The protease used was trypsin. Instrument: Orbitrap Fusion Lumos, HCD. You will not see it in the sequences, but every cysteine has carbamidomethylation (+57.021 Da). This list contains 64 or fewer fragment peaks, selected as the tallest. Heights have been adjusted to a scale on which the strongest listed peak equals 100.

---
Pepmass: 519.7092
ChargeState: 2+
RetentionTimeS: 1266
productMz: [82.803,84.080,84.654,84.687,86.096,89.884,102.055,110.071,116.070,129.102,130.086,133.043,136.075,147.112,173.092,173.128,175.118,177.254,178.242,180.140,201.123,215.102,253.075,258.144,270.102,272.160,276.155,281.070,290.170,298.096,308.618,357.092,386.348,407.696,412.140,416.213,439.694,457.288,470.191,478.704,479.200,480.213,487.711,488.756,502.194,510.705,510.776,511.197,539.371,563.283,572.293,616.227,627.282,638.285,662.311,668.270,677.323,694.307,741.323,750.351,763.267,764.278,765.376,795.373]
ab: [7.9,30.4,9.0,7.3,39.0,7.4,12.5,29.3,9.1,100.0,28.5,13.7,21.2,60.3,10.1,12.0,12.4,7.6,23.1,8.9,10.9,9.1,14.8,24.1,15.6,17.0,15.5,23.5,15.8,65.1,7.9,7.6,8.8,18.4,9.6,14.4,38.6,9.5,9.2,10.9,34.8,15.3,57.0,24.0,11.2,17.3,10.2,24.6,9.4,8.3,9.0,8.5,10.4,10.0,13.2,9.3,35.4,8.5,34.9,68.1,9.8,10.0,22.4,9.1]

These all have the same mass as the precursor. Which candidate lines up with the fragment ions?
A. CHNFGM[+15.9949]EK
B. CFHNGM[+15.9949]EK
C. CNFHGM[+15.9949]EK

Answer: A
Matched b and y ion counts: 11 for A, 7 for B and 7 for C.

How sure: firm, 99%
Ions assigned: 84.080 immonium K-17, 102.055 immonium E, 110.071 immonium H, 129.102 y1-18, 130.086 y1-17, 133.043 a1, 147.112 y1, 258.144 y2-18, 270.102 a2, 276.155 y2, 298.096 b2, 308.618 b5(2+), 407.696 y7-64(2+), 412.140 b3, 416.213 y4-64, 439.694 y7(2+), 480.213 y4, 487.711 precursor-64(2+), 510.705 precursor-18(2+), 511.197 precursor-17(2+), 563.283 y5-64, 616.227 b5, 627.282 y5, 677.323 y6-64, 741.323 y6, 763.267 b6